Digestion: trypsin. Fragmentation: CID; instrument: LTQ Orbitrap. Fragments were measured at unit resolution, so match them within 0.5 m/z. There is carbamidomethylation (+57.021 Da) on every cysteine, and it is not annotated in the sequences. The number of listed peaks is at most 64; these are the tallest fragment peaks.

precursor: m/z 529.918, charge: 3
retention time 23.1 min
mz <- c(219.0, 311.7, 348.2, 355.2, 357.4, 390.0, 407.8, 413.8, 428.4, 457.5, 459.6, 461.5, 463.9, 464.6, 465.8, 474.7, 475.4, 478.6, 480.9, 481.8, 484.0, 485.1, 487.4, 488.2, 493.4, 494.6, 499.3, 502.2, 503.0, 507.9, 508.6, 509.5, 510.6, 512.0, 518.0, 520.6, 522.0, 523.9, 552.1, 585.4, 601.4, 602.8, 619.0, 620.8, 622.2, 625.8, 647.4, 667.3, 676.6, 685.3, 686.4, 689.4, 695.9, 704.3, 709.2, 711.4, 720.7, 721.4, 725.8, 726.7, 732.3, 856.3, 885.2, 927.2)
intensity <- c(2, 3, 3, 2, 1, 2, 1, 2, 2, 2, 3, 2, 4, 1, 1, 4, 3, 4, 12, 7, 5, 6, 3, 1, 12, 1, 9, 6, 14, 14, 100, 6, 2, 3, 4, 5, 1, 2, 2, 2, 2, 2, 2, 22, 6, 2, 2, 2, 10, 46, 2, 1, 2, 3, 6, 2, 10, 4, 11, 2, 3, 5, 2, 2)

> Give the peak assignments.
b2 219.0
b3 348.2
y12+++ 480.9
y3 485.1
b10++ 552.1
y9++ 585.4
y10++ 620.8
y4 622.2
y11-H2O++ or y11-NH3++ 676.6
y11++ 685.3
y5 709.2
y12++ 720.7
b7 732.3
y6 856.3

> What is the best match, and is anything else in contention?
M(ox)AEANKAFSHYRF - confident

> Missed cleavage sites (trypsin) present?
2 skipped, after K6 and R12.

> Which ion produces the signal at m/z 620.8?
The peak at m/z 620.8 comes from y10++, that is, the last 10 residues (ANKAFSHYRF), charge 2+.